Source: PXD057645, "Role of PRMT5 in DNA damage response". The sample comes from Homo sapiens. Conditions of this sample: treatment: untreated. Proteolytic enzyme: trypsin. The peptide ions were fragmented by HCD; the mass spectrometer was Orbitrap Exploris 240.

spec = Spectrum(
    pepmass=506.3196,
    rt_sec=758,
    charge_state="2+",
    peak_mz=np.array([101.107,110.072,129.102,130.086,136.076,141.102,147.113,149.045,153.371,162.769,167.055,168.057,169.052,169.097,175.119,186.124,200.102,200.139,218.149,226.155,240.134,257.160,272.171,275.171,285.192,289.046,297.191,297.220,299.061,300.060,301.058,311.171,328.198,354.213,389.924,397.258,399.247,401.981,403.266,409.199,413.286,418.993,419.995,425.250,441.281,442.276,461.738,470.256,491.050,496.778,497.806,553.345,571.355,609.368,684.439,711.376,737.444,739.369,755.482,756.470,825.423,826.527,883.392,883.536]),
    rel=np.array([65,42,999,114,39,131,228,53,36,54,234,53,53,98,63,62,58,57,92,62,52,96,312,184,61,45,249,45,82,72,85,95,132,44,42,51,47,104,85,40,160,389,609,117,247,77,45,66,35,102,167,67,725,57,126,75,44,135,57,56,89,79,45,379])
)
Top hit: KGAAIPAKGAK (firm)
Mass error: +1.0 ppm | Share of listed intensity explained: 57% | Backbone bonds with an ion: 9 of 10 | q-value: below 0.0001 | Protein's organism: Homo sapiens
Identified fragments: 101.11 = a1 | 129.10 = y1-H2O | 130.09 = y1-NH3 | 147.11 = y1 | 169.10 = b2-NH3 | 186.12 = b2 | 200.10 = int(GAA) | 200.14 = y2-H2O | 218.15 = y2 | 240.13 = b3-NH3 | 257.16 = b3 | 275.17 = y3 | 297.19 = int(PAK) | 311.17 = b4-NH3 | 328.20 = b4 | 354.21 = int(PAKG) | 403.27 = y4 | 413.29 = a5 | 425.25 = int(PAKGA) | 441.28 = b5 | 442.28 = y10^2 | 497.81 = precursor-NH3^2 | 571.36 = y6 | 609.37 = b7 | 684.44 = y7 | 755.48 = y8 | 883.54 = y10